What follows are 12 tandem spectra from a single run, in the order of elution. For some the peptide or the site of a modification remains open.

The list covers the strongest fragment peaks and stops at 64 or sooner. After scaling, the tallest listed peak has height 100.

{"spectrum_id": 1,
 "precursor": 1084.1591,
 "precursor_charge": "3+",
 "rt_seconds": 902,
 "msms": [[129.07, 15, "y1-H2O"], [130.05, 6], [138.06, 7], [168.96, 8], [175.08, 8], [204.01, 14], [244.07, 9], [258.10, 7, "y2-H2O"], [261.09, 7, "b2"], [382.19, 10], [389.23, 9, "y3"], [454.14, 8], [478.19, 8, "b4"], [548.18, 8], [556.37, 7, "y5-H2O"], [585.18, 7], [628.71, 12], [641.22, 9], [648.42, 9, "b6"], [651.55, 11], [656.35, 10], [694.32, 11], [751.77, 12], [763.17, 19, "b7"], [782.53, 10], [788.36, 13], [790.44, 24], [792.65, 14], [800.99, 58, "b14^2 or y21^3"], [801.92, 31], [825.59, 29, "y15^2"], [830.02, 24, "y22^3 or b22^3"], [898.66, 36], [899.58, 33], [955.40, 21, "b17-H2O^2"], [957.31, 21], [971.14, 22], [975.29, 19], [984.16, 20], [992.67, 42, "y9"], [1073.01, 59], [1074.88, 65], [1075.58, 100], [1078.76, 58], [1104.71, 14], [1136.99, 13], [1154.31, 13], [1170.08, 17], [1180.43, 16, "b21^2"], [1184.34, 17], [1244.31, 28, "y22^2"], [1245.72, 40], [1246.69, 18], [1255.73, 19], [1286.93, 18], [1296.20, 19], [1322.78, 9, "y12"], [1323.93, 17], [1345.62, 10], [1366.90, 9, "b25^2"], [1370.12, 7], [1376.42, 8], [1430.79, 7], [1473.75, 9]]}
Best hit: MENCLGDSRHEAEKPETSENTETSGKIEK via the M+1 peak
Reliability: likely
Other contenders: MENCLGDSRHEAEKPETSEN(+0.98)TETSGKIEK (long shot)
A deamidated peptide is hard to tell from a heavier isotope of the unmodified one.

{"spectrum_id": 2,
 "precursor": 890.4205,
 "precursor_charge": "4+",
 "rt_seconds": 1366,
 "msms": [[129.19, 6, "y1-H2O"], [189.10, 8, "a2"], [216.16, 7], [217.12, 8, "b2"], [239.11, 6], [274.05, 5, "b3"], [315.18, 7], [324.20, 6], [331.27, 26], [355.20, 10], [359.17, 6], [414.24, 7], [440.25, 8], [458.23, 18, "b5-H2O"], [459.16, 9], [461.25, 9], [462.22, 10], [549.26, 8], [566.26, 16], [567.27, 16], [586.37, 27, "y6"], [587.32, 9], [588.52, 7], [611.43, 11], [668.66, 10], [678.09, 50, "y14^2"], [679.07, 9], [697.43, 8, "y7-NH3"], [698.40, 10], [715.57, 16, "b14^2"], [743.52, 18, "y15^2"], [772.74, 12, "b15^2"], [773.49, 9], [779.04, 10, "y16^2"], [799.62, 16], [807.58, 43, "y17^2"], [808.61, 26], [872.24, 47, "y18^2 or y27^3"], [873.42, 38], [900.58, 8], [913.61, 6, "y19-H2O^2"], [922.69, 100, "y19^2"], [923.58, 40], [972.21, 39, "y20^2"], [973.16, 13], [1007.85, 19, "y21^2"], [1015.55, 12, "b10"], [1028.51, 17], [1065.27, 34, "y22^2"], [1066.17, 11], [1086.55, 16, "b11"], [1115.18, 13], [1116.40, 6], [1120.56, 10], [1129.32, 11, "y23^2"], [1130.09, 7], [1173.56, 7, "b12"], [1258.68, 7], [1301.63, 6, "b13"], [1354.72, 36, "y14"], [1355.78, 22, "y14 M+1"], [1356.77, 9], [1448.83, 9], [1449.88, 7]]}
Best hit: SEGTTPEKNAASQQDAVTEGAMPAATGKDQPPSTGK via the M+1 peak
Reliability: toss-up
Other contenders: SEGTTPEKNAASQQDAVTEGAMPAATGKDQ(+0.98)PPSTGK (long shot); SEGTTPEKNAASQQ(+0.98)DAVTEGAMPAATGKDQPPSTGK (long shot)

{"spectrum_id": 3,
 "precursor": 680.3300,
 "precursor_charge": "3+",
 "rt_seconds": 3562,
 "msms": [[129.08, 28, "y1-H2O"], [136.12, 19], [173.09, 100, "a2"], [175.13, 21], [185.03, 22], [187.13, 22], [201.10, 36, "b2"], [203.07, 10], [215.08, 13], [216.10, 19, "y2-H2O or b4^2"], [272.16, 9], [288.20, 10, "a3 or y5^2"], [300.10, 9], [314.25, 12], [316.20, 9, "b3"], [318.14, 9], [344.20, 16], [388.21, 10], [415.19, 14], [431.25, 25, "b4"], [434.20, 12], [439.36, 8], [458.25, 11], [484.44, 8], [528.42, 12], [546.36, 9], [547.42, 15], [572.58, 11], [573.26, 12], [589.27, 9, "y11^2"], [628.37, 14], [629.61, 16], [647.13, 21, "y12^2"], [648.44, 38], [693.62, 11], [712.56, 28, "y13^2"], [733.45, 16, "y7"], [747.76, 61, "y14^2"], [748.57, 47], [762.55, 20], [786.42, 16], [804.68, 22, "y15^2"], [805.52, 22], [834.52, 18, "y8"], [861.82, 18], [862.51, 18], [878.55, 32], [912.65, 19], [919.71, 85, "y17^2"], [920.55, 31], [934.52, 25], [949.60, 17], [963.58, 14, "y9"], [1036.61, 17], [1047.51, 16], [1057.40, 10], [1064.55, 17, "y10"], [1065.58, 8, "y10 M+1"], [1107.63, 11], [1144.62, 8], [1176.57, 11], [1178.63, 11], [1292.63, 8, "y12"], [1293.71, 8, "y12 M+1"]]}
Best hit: SLDDIAMDLTETGTQRGSK via the M+1 peak
Reliability: near certain
Other contenders: none

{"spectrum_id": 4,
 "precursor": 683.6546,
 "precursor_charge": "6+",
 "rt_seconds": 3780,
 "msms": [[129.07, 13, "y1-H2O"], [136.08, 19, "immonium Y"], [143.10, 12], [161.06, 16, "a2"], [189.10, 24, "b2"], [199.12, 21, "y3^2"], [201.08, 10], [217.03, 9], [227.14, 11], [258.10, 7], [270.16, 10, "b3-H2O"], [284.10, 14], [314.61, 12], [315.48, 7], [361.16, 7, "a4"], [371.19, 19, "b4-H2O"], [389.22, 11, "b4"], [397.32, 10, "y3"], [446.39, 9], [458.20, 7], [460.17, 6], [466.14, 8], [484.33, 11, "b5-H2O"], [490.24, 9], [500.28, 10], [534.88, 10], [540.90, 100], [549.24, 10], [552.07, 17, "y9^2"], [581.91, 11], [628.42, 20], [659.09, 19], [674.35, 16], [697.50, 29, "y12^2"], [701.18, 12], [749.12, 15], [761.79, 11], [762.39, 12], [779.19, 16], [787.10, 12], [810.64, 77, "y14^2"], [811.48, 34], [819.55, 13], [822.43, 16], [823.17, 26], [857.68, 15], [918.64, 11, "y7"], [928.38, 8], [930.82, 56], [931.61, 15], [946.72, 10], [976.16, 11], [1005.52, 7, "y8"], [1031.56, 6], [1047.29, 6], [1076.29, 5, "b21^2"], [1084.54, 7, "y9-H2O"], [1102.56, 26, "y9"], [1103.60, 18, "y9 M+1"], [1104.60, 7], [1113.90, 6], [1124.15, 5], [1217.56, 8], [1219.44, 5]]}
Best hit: STVTLAGDSEAEDCAGDWRADVGAVPEGSFPSTYKEHLK via the M+1 peak
Reliability: very likely
Other contenders: none

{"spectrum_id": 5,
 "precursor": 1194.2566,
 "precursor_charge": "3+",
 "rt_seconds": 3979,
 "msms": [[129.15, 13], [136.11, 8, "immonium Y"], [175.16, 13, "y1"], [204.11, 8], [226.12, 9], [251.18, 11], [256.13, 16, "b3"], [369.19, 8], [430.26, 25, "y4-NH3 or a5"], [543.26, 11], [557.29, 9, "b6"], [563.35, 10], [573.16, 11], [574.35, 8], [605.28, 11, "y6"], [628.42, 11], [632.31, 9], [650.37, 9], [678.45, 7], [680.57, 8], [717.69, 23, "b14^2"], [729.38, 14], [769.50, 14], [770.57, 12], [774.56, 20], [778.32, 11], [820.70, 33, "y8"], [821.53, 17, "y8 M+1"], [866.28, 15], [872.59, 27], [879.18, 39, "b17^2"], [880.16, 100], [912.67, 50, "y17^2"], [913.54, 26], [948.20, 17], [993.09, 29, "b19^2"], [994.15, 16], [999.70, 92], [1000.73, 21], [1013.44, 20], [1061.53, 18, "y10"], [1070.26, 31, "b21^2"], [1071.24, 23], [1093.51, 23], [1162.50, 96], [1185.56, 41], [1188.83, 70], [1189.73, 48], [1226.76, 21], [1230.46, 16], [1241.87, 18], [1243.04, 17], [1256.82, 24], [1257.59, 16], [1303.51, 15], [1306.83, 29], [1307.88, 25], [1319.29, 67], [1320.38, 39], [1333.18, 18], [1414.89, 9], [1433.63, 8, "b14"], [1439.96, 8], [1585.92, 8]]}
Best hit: TPGDSVSQLARPSHLPLPMGPCYNLQSQASQSGR via the M+1 peak
Reliability: very likely
Other contenders: none

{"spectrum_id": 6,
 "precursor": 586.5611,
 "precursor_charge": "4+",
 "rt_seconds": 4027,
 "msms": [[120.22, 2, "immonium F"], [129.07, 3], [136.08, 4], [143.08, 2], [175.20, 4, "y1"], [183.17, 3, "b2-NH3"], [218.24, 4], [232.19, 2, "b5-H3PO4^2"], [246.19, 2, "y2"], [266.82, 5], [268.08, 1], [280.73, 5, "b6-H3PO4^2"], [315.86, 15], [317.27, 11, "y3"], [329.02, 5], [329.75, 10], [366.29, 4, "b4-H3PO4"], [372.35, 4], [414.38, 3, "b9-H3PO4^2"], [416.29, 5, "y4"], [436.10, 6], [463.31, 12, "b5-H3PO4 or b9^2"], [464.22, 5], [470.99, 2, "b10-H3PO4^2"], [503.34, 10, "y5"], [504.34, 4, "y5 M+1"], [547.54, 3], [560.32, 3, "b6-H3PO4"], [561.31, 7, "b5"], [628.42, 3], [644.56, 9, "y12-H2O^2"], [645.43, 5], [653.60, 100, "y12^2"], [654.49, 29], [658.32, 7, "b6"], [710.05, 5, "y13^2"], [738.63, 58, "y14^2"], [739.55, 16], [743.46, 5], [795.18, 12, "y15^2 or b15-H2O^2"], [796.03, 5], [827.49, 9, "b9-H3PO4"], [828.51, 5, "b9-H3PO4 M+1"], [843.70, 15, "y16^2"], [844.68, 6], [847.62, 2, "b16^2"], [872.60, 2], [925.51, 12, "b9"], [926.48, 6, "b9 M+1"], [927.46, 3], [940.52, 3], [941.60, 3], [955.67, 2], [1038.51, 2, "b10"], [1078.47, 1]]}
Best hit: KAPS(+79.97)PPPLGLPLRSDSFSVAAR
Reliability: likely
Other contenders: none

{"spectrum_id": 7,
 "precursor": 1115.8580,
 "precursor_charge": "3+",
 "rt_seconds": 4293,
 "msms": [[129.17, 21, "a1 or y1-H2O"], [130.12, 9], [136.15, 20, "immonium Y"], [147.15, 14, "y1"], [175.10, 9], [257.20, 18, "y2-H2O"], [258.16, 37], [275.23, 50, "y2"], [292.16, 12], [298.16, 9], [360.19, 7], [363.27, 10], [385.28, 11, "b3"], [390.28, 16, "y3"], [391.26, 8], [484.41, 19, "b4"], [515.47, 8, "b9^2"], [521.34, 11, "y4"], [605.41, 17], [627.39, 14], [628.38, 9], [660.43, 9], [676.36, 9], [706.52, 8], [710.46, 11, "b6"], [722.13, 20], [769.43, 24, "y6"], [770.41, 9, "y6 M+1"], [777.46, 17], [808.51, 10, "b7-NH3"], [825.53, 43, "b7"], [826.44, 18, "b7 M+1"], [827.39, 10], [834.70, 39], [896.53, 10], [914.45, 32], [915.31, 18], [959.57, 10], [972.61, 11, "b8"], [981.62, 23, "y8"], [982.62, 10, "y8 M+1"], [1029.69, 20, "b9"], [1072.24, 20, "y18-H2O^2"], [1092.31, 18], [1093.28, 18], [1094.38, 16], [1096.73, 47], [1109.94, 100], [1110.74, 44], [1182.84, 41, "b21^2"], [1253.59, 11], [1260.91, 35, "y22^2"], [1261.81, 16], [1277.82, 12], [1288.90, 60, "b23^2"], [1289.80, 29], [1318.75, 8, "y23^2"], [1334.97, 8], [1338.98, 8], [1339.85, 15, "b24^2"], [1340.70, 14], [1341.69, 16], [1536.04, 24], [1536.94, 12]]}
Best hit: RVEVPEDFGVGQ(+0.98)EITSYTAREPDTFMDQK
Reliability: likely
Other contenders: none

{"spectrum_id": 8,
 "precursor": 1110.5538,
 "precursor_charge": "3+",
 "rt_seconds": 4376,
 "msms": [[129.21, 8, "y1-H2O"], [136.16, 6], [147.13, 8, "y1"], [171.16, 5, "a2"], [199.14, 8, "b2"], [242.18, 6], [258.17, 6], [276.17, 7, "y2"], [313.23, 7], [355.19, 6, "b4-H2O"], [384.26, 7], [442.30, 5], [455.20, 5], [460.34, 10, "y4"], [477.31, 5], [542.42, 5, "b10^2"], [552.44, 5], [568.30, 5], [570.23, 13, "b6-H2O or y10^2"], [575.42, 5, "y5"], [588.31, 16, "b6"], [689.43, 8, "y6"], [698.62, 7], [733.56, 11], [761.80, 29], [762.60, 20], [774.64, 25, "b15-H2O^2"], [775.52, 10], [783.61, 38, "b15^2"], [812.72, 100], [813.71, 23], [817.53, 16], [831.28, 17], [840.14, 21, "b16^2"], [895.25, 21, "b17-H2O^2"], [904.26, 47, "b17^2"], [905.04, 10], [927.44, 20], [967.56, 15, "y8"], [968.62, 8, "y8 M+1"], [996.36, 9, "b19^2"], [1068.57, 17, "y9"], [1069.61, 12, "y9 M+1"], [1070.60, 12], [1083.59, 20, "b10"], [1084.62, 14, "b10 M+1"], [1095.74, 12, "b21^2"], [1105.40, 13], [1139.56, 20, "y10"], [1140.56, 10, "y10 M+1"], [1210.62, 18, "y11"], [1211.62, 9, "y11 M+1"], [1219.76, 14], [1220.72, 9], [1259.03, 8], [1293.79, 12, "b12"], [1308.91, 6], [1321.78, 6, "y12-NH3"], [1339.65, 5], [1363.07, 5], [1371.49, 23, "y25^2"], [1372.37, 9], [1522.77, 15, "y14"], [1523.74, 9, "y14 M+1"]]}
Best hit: TPSSSQPERLPIGNTIQPSQAATFMNDAIEK via the M+1 peak
Reliability: toss-up
Other contenders: TPSSSQPERLPIGNTIQPSQ(+0.98)AATFMNDAIEK (long shot); TPSSSQPERLPIGN(+0.98)TIQPSQAATFMNDAIEK (long shot); TPSSSQPERLPIGNTIQ(+0.98)PSQAATFMNDAIEK (long shot)

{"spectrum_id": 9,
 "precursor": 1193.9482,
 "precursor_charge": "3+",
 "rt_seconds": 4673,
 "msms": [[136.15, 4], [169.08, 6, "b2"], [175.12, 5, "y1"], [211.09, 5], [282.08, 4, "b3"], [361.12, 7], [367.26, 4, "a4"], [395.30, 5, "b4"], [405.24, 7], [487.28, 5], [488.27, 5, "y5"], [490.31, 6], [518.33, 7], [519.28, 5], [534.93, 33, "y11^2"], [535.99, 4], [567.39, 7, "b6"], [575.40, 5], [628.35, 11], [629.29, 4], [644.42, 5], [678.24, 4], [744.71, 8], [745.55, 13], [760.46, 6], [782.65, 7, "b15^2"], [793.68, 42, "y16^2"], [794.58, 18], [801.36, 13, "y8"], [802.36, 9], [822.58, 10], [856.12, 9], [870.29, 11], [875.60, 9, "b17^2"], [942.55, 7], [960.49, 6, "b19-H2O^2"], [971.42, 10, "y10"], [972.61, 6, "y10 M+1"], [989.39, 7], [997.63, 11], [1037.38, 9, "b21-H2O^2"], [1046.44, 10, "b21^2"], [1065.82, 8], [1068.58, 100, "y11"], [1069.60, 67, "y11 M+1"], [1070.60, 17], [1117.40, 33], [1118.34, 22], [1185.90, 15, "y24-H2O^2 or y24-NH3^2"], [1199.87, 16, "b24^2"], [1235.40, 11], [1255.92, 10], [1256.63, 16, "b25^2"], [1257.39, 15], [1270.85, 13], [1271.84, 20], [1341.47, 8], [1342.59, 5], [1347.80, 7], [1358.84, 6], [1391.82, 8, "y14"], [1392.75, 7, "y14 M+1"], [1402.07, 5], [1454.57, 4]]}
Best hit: APLLGDGPRAPFNQEGQ(+0.98)STGPPPLIPGLGQQGAQGR
Reliability: long shot
Other contenders: APLLGDGPRAPFN(+0.98)QEGQSTGPPPLIPGLGQQGAQGR (long shot); APLLGDGPRAPFNQ(+0.98)EGQSTGPPPLIPGLGQQGAQGR (long shot)
Localization is not certain.

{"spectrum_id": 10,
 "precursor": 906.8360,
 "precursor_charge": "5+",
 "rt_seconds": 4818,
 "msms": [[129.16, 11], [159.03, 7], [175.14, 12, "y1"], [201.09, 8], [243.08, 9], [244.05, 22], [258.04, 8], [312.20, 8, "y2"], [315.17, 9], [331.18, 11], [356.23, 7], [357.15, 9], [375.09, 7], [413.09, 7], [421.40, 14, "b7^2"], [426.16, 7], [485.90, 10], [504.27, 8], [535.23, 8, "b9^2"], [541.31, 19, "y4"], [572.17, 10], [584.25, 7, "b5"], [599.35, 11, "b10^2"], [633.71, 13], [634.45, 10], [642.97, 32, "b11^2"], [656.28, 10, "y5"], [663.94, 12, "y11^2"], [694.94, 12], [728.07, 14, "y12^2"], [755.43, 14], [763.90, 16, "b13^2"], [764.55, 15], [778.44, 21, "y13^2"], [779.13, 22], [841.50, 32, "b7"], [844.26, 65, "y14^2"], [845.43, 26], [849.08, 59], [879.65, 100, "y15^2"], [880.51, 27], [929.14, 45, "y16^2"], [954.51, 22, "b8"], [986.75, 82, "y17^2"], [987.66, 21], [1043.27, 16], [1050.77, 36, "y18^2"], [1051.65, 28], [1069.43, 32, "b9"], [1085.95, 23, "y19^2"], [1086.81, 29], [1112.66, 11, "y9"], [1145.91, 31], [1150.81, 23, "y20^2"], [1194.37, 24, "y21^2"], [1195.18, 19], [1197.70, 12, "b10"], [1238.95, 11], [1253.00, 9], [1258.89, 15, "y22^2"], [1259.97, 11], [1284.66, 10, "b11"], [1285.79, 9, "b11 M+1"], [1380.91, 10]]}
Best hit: LRAENQELDQSLELMDQESEAQDVAMTQTLQSLKDTQHR via the M+1 peak
Reliability: likely
Other contenders: none

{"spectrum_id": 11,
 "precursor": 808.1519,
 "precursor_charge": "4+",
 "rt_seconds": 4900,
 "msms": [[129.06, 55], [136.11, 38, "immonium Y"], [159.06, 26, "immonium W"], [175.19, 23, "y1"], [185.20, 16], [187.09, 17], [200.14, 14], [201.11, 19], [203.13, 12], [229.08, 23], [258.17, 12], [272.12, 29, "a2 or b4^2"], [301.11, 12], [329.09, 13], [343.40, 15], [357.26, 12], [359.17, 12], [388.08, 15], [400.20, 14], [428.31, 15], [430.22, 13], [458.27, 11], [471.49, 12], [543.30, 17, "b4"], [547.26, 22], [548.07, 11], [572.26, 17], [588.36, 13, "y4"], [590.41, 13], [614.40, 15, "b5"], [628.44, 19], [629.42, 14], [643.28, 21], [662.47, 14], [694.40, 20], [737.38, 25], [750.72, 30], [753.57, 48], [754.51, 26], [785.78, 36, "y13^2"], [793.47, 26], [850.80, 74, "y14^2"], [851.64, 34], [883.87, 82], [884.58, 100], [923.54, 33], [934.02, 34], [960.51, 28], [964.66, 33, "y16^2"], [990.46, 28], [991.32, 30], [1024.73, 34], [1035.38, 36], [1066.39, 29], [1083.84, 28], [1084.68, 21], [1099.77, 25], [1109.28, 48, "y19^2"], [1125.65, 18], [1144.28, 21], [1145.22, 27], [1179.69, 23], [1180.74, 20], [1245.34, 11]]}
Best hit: WINEAQEAASSDNIMVQ(+0.98)YHALGVLYHLR
Reliability: long shot
Other contenders: WINEAQEAASSDNIMVQYHALGVLYHLR(+0.98) (long shot)
Localization is not certain.

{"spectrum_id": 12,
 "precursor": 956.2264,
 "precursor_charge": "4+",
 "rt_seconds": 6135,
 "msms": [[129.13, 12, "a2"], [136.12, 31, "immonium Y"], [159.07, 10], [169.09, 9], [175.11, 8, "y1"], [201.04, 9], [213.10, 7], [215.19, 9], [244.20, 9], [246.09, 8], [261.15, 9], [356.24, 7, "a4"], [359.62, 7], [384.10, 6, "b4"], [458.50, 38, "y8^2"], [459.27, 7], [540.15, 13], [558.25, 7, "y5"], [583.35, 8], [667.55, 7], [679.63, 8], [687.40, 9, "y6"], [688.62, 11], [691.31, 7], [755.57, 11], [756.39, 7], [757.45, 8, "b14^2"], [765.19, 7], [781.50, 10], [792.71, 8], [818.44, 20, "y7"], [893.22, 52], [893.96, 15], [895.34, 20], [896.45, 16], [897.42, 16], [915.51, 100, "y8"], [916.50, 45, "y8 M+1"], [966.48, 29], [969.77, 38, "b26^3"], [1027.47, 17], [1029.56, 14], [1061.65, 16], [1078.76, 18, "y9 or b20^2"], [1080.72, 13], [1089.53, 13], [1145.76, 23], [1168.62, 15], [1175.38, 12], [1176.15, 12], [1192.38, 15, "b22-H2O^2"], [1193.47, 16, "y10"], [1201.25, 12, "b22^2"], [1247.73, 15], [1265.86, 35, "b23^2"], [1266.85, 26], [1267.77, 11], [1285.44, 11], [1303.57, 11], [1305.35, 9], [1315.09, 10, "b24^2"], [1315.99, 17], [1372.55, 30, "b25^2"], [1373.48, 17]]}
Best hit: VGNIEIKDLMVGDEASELRSMLEVN(+0.98)YPMENGIVR
Reliability: toss-up
Other contenders: VGNIEIKDLMVGDEASELRSMLEVNYPMENGIVR via the M+1 peak (long shot); VGNIEIKDLMVGDEASELR(+0.98)SMLEVNYPMENGIVR (long shot)

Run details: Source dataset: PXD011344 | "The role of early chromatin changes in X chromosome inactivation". The sample under study is from Mus musculus. Recorded for this sample: strain: TX1072 female embryonic stem cell line or derived clone; material: embryonic stem cell nuclear extract; extract: anti-FLAG immunoprecipitation, on-bead digest. The protein sample was treated with trypsin for digestion. Spectra were acquired by HCD fragmentation; the instrument was Orbitrap Fusion. MS2 resolution: low (0.5 m/z tolerance).